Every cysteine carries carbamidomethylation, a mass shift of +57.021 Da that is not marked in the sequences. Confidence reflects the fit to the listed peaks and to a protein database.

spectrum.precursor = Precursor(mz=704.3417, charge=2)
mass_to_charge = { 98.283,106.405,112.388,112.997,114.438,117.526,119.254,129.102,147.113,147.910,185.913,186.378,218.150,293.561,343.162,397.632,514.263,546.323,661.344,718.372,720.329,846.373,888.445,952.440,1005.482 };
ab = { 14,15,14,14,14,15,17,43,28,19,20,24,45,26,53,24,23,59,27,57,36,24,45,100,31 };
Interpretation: ADVGLSM(+15.99)GN(+0.98)GTAVAK
Confidence: high
Mass error: -1.6 ppm | Bonds covered: 7 of 14 | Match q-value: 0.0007 | Source protein: Haloacid dehalogenase (CUB97_09210, A0A2M8MBE9) | Order not shown by the fragments: A1-G4, S6-M7, G10-V13
Ions assigned: 129.102 y1-H2O, 147.113 y1, 218.150 y2, 343.162 b4, 546.323 y6, 661.344 y7, 718.372 y8, 888.445 y10-CH4SO, 952.440 y10

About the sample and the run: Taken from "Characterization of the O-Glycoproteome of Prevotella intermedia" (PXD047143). Sample species: Prevotella intermedia ATCC 25611 = DSM 20706. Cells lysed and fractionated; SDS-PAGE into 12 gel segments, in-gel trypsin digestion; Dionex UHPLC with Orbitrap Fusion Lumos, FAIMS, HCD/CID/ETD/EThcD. Experimental condition: strain: ATCC 25611. The proteins were cleaved with trypsin. The mass spectrometer was Orbitrap Fusion Lumos.